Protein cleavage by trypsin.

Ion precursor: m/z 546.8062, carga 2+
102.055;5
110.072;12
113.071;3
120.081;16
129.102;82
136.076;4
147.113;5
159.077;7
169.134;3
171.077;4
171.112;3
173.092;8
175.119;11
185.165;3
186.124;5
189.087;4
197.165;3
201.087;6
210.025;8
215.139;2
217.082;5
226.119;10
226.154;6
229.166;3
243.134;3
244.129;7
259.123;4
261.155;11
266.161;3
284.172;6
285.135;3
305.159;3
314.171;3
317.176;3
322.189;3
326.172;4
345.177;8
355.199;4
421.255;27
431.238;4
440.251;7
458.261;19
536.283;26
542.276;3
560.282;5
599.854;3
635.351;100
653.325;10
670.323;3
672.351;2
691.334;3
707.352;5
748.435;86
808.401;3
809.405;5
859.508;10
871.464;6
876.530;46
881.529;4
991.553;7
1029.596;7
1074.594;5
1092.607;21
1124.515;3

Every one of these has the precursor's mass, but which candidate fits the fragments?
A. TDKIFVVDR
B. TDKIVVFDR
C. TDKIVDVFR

TDKIVDVFR (C).

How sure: 0.99
What each peak is: {"y1": 175.119, "y2": 322.189, "y3": 421.255, "y4": 536.283, "y5": 635.351, "y6": 748.435, "y7": 876.530, "y8": 991.553, "b2": 217.082, "b3": 345.177, "b4": 458.261, "b6": 672.351, "y2-NH3": 305.159, "y7-NH3": 859.508, "b4-H2O": 440.251, "a2": 189.087, "precursor": 1092.607, "DK internal": 244.129, "VDV internal": 314.171, "imm F": 120.081}